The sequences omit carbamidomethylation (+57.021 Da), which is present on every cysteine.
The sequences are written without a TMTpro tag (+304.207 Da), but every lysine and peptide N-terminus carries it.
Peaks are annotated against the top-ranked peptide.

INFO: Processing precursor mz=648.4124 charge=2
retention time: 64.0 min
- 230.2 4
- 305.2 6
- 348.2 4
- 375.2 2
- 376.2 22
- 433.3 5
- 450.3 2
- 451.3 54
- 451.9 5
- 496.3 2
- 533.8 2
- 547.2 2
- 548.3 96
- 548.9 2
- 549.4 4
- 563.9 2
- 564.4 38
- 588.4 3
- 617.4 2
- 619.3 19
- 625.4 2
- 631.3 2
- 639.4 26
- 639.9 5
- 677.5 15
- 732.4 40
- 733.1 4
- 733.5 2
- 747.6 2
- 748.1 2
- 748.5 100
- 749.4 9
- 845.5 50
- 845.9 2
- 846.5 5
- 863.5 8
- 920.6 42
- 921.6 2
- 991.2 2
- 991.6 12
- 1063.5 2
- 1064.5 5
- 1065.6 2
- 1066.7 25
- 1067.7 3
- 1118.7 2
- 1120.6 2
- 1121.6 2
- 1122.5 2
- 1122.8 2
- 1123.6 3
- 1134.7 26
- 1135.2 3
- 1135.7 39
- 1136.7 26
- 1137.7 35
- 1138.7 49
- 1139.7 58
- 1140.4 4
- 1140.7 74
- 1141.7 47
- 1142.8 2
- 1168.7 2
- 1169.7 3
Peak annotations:
451.3	y1
564.4	y2
677.5	y3
748.5	y4
863.5	y5
920.6	y6
376.2	b1
548.3	b3
619.3	b4
732.4	b5
845.5	b6
348.2	a1
639.4	precursor-H2O(2+)
749.4	y4 iso1
921.6	y6 iso1
Peptide matches:
1. AGDALLK [high]
Mods: only the fixed ones
Formula: C46[13C]14H104N10[15N]4O16
Calculated mass: 1294.8106 Da
Intensity explained: 51%
Backbone bonds with an ion: 6 of 6
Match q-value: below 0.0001
From protein: Uncharacterized protein (KY5_5377c, A0A291QG26)
Location: 31-37
Residues whose order the peaks leave open: none

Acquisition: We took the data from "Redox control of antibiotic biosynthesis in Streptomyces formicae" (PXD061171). The sample was taken from Streptomyces formicae. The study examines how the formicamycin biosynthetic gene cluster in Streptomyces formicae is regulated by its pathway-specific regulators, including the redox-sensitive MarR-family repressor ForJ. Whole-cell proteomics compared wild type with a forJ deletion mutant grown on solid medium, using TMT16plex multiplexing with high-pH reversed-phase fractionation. Experimental condition: material: whole-cell biomass; medium: SFM agar; time: 5 days growth. Cleaved with trypsin. Data were collected with CID fragmentation on Orbitrap Eclipse. Fragment m/z values are accurate only to about 0.5.